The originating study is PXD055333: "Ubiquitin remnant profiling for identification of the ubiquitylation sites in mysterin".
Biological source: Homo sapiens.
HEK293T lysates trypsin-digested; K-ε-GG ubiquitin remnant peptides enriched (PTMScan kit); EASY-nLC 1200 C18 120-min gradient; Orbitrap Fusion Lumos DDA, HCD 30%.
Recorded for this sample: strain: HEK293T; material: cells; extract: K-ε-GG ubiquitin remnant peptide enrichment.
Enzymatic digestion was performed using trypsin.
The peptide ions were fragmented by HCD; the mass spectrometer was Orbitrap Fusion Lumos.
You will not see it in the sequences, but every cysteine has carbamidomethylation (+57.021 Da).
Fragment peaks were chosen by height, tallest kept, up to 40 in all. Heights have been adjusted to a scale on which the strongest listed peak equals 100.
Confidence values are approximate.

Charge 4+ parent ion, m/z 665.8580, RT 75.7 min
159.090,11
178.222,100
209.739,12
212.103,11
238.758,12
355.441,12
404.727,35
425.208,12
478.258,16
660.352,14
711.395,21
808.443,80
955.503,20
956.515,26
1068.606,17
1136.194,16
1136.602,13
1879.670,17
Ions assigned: y7 = 711.395 | y8 = 808.443 | y8 2+ = 404.727 | y9 = 955.503 | y9 2+ = 478.258 | y10 = 1068.606 | b5-H2O = 425.208 | imm W = 159.090
Call: AAATQPAK(gg)SPGAQLWLFPSAAGLHR, 60%